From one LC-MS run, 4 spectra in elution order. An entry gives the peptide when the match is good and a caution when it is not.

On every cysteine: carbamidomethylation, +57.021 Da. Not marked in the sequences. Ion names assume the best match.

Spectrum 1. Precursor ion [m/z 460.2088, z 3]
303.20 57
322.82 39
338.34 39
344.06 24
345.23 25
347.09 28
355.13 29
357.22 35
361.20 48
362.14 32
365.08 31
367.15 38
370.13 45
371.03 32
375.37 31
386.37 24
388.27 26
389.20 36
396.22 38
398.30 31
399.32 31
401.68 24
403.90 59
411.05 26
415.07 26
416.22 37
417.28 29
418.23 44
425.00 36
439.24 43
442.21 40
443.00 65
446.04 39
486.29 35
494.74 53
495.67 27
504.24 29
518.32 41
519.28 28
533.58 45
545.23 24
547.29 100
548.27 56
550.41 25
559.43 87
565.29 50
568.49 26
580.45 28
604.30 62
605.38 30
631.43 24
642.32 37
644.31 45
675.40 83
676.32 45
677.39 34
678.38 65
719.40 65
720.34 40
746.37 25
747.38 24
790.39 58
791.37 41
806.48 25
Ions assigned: 559.43: y11++, 494.74: b10++, 550.41: y11-H2O++
Sequence: CTPAAAMADVSER, probability 85%
Bonds covered: 2 of 12
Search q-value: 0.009
From protein: Isoform Long of Mitoregulin (MTLN, Q8NCU8-1)
Residues: 77-89

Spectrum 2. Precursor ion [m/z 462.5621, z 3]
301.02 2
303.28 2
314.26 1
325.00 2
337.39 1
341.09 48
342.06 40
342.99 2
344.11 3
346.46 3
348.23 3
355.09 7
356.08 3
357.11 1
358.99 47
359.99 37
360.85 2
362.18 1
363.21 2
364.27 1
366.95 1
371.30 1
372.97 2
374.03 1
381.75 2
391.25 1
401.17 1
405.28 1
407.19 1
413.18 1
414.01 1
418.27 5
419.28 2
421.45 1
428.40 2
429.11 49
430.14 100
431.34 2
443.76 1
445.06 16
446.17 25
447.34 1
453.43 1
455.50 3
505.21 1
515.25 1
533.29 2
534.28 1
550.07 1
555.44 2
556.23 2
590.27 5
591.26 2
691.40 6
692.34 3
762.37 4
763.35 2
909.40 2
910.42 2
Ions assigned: none
Sequence: unassigned

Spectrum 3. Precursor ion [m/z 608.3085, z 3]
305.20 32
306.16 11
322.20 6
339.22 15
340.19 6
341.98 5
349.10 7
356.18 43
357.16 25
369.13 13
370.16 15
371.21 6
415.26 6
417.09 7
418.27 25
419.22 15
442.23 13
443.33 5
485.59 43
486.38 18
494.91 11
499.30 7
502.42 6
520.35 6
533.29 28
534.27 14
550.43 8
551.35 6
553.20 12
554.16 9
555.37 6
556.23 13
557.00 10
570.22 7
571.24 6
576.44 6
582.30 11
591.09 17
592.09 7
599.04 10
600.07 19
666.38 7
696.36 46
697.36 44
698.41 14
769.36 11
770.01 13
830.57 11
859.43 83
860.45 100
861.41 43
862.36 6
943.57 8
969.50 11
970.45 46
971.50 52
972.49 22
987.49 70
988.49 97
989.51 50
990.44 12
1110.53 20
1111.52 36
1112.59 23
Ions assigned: 356.18: y7++, 485.59: y9++, 339.22: b4-H2O+, 969.50: y9+, 582.30: y11++
Sequence: GELGRFPPEESPPAPSR, probability 50%

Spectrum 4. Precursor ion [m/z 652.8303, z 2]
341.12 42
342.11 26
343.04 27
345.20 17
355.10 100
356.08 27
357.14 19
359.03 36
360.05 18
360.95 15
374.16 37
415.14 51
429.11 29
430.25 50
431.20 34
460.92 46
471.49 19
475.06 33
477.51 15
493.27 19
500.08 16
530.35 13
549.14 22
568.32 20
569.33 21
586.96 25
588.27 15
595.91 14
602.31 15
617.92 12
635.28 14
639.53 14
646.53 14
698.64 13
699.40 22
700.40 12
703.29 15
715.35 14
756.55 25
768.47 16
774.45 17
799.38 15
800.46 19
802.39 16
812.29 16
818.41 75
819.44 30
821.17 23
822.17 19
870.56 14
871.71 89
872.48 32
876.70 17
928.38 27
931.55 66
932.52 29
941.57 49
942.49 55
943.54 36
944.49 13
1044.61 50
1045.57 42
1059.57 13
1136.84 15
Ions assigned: 818.41: y7+, 931.55: y8+, 374.16: b3+ or y3+, 819.44: y7+ M+1, 932.52: y8+ M+1, 703.29: y6+, 602.31: b5+, 588.27: y5+, 595.91: y10++, 1059.57: b9+
Sequence: NCVIDDTLQVK, probability 95%
Bonds covered: 6 of 10
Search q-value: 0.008
From protein: Tyrosine-protein kinase RYK (RYK, P34925)
Residues: 470-480

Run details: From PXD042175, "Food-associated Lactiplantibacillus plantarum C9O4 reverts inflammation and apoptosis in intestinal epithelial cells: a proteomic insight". Sample organism: Homo sapiens. NCM460 cells pre-incubated 4 h with C9O4 (100 bacteria/cell), then inflamed 24 h with TNF-α, IL-1β and IFN-γ; cells harvested, trypsin digested, label-free LC-MS/MS on an Orbitrap Fusion. Recorded for this sample: strain: NCM460; material: colonic epithelial cells; treatment: none (untreated); medium: M3Base medium with 10% FBS. Proteolysis was carried out with trypsin. Fragmentation was carried out by HCD, with Orbitrap Fusion as the instrument. Fragment tolerance: 0.5 m/z.